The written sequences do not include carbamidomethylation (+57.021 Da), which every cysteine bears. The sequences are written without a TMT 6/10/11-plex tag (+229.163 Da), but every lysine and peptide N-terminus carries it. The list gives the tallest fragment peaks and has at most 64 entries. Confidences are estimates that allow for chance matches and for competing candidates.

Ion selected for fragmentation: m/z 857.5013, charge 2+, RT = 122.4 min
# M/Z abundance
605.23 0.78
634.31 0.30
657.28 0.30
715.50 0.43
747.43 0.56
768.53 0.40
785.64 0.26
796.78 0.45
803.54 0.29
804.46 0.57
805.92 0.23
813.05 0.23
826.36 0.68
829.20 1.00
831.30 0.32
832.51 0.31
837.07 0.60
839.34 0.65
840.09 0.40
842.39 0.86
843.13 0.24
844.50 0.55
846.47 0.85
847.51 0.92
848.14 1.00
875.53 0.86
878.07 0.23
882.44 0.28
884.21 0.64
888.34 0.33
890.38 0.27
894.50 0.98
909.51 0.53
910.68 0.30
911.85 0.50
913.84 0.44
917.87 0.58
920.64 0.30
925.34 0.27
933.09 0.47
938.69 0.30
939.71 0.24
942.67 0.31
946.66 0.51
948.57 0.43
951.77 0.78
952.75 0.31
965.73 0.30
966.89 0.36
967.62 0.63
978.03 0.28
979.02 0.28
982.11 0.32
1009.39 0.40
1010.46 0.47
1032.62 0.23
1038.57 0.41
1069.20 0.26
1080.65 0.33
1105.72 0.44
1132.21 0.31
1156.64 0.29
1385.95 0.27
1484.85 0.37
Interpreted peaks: y4 at 605.23, b4 at 634.31, b5 at 747.43, y5 at 768.53, b6 at 804.46, y6 at 839.34, b7 at 875.53, b8 at 946.66, y8 at 967.62, y9 at 1080.65, y12 at 1385.95
Sequence: VFSALGAAYGTAK
Certainty: very high, 99%
PTMs: only the fixed ones | Chemical formula: C74[13C]8H130N16[15N]2O21 | Theoretical neutral mass: 1712.9867 Da | From protein: V-type proton ATPase 16 kDa proteolipid subunit c (ATP6V0C, P27449) | Residues: 24-36 | Peptide ends: one end was not made by the enzyme

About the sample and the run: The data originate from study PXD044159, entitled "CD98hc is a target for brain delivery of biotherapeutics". The sample was sourced from Homo sapiens. Proteins were digested with trypsin. Instrument = Orbitrap Fusion; fragmentation = CID. Fragment m/z values are accurate only to about 0.5.